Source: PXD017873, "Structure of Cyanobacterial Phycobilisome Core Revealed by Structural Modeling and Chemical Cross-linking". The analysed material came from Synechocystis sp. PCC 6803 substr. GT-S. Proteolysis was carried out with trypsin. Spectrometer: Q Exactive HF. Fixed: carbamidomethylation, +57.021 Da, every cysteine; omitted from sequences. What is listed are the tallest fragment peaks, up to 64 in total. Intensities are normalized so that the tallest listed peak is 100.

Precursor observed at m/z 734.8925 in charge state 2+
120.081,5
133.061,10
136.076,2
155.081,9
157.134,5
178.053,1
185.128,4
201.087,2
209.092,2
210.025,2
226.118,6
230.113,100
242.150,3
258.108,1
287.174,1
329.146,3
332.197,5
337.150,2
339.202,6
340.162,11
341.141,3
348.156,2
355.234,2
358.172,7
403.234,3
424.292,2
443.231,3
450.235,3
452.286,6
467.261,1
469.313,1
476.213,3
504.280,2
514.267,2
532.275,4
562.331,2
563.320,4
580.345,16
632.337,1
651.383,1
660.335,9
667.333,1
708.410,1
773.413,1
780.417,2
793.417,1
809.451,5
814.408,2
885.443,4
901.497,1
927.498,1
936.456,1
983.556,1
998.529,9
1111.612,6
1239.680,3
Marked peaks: 230.113 -> y3, 580.345 -> int PQLIQ, 340.162 -> y4-H2O, 133.061 -> y2, 155.081 -> int PG, 660.335 -> b6, 998.529 -> b9, 358.172 -> y4, 339.202 -> int PQL, 452.286 -> int PQLI, 1111.612 -> b10, 226.118 -> int QP, 120.081 -> imm(F), 332.197 -> b3, 157.134 -> a2, 809.451 -> y8, 185.128 -> b2, 532.275 -> b5, 885.443 -> b8, 403.234 -> b4, 242.150 -> int QL, 476.213 -> int FAEQ, 329.146 -> int AEQ, 1239.680 -> b11, 514.267 -> b5-H2O, 504.280 -> a5, 348.156 -> int FAE, 355.234 -> int QLI, 201.087 -> int AE, 632.337 -> a6, 258.108 -> int EQ, 467.261 -> int QPQL
Best match: ALFAEQPQLIQPGG
Certainty: confident
Mods: none
Mass error: -1.2 ppm
Share of listed intensity explained: 86%
From protein: C-phycocyanin beta subunit (cpcB, Q54714)
Taxon: Synechocystis sp.
Neutral mass: 1467.770 Da
Termini: one end was not made by the enzyme
Order taken from the database: A1-L2, P7-Q8